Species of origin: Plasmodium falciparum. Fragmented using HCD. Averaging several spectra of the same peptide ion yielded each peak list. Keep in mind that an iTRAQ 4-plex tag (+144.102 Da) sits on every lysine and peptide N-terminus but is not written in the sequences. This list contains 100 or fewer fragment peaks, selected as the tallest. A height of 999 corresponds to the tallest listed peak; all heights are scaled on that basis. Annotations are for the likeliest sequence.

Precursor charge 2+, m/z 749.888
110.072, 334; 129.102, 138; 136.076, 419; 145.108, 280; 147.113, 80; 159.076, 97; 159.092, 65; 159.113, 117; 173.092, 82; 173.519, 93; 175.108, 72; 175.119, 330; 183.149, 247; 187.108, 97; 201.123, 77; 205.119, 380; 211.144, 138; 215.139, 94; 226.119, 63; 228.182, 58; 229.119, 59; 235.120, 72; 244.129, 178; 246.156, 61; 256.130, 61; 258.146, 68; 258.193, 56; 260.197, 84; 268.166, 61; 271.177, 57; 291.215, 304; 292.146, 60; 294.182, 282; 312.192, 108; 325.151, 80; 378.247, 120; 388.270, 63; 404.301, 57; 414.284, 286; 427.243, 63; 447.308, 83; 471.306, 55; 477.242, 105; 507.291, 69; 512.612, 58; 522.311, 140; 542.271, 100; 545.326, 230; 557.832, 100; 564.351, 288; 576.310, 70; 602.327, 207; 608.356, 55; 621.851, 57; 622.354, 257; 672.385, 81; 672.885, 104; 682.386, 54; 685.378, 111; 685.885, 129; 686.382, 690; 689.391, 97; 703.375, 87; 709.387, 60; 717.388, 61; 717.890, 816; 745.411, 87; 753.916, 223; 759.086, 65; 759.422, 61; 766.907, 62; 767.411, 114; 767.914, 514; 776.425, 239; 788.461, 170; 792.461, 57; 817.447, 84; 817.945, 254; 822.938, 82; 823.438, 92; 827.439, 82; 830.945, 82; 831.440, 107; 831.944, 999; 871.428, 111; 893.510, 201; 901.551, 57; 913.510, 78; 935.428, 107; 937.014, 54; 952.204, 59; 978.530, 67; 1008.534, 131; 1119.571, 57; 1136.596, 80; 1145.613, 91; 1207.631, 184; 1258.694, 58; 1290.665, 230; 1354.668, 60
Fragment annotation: 175.119 = y1+ +R | 564.351 = y4+ +YIL | 792.461 = y6+ +LD | 893.510 = y7+ +T | 1008.534 = y8+ +D | 1136.596 = y9+ +Q | 1207.631 = y10+ +A | 292.146 = b1+ +M(ox) | 935.428 = b7+ | 271.177 = y2-NH3+ | 1119.571 = y9-NH3+ | 427.243 = b3-CH4SO+ | 542.271 = b4-CH4SO+ | 871.428 = b7-CH4SO+ | 717.890 = parent-CH4SO++ | 136.076 = imm(Y) | 145.108 = whole tag
Peptide candidates:
* M(ox)AQDTLDYILR [90%]
PTMs: oxidation on M1
Molecular formula: C62[13C]3H107N16[15N]O21S
Explained intensity: 23%
Cleavages seen: 7 of 10
Residues whose order the peaks leave open: L6-D7, Y8-L10